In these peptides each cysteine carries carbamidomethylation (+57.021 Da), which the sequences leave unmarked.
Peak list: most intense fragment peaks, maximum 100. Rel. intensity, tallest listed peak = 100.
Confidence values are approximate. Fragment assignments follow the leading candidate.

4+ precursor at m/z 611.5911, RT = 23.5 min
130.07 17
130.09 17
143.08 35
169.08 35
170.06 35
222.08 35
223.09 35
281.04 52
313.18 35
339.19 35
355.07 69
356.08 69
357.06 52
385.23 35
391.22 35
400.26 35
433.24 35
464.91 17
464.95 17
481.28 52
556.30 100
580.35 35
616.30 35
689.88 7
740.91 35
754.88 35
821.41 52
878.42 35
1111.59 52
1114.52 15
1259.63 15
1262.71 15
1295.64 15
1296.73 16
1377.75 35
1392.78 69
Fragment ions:
m/z 400.26: y3
m/z 1111.59: y10
m/z 556.30: y10^2
m/z 1392.78: y13
m/z 481.28: b6
m/z 580.35: b7
Suggested sequence: AAPAAVVSPSLSPALPANNFAPPKR
Reliability: possible

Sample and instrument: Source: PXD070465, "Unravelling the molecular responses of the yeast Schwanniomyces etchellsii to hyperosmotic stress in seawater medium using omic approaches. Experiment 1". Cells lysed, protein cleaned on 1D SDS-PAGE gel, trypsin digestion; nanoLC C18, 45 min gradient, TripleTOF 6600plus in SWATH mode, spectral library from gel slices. Experimental condition: organism: Schwanniomyces etchellsii; strain: CECT 11406; material: yeast cells. Digestion: trypsin. The mass spectrometer used for acquisition was TripleTOF 6600+.